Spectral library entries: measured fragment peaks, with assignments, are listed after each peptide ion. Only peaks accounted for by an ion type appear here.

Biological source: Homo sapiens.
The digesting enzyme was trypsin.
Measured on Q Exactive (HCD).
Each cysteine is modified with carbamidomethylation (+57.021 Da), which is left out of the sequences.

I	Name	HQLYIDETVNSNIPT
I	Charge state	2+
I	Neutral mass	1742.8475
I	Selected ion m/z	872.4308
| m/z | Intensity | ion |
| :-: | :-: | :-: |
| 136.075 | 61 | imm(Y) |
| 201.124 | 59 | internal-TV |
| 217.118 | 999 | y2 |
| 229.118 | 270 | internal-ID |
| 266.126 | 45 | b2 |
| 316.127 | 42 | internal-NSN |
| 330.205 | 39 | y3 |
| 429.211 | 44 | internal-NSNI |
| 541.272 | 50 | b9-H2O 2+ |
| 641.809 | 39 | b11-H2O 2+ |
| 642.308 | 50 | b11-NH3 2+ |
| 655.360 | 71 | b5 |
| 764.376 | 99 | b13 2+ |
| 770.390 | 47 | b6 |
| 899.427 | 67 | b7 |
| 982.461 | 40 | b8-H2O |
| 1000.464 | 86 | b8 |
| 1081.542 | 59 | b9-H2O |
| 1099.540 | 76 | b9 |
| 1414.660 | 140 | b12 |
| 1499.744 | 40 | a13 |
| 1510.735 | 35 | b13-NH3 |
| 1527.744 | 265 | b13 |
//
Match confidence: 99%